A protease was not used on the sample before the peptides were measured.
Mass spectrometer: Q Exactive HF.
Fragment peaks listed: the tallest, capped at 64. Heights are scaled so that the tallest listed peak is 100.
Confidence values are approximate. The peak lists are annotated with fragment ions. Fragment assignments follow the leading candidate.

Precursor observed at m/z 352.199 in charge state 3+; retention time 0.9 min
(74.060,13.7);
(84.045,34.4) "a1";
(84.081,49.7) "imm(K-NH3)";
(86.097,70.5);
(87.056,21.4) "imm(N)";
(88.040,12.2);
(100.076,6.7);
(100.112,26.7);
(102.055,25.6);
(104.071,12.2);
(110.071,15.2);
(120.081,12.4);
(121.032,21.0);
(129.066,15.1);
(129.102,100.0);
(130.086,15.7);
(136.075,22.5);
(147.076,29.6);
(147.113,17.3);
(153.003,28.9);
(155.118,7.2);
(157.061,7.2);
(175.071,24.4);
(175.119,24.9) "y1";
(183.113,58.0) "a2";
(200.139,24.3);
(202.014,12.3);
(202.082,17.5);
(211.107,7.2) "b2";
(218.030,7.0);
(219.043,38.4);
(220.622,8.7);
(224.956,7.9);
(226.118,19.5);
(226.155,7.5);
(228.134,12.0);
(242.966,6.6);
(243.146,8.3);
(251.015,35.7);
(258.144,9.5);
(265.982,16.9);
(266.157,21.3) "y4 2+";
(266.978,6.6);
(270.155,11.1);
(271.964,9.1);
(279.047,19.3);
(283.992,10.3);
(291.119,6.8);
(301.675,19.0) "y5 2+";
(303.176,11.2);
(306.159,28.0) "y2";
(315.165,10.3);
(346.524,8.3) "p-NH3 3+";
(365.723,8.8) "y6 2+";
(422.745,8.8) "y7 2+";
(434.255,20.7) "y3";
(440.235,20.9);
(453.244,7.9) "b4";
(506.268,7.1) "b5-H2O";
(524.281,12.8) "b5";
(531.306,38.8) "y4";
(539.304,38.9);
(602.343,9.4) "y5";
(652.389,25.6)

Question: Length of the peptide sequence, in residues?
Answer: 9 amino acid residues.

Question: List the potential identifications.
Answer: [-17.0265]-QVNKAPKMR [99%]

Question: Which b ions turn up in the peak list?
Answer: b2, b4 and b5.

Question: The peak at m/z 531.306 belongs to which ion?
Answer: Peak at m/z 531.306, assigned y4: the last 4 residues (PKMR), charge 1+.